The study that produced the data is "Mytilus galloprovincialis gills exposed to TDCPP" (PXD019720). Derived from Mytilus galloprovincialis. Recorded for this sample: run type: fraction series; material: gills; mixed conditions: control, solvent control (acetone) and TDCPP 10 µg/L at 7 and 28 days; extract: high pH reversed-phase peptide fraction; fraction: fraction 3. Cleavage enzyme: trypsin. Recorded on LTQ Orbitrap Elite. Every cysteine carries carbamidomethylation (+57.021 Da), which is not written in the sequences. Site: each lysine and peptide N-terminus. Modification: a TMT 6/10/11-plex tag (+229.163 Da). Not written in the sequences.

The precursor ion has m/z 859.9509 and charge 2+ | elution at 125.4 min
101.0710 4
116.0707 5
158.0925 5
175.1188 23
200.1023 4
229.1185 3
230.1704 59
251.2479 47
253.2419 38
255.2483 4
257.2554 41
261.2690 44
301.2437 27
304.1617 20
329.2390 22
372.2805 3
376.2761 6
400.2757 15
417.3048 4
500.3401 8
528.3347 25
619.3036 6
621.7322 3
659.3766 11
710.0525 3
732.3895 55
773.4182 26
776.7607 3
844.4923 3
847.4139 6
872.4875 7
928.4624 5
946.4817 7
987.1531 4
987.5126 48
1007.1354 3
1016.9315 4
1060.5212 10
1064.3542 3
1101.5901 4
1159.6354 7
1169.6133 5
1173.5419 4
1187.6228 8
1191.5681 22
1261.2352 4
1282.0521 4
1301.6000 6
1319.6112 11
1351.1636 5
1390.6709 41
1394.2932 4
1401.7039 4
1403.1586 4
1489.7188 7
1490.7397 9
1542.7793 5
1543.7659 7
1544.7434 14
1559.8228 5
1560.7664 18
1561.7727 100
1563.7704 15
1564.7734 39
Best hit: VAQMNVDLSVEER
P(correct): 99%
Modifications: only the fixed ones
Molecular formula: C69[13C]4H124N19[15N]O25S
Matched intensity: 50%
Bond coverage: 11 of 12
Species: Mytilus galloprovincialis
Assignments: 230.1704: whole tag; 732.3895: y6; 987.5126: b7; 1390.6709: y12; 301.2437: a1; 773.4182: b5; 528.3347: b3; 175.1188: y1; 329.2390: b1; 1191.5681: y10; 304.1617: y2; 400.2757: b2; 659.3766: b4; 1060.5212: y9; 1187.6228: b9; 500.3401: a3; 872.4875: b6; 1159.6354: a9; 946.4817: y8; 619.3036: y5; 847.4139: y7; 158.0925: y1-NH3; 1169.6133: b9-H2O; 101.0710: immonium Q; 200.1023: internal-AQ; 229.1185: internal-DL; 844.4923: a6; 372.2805: a2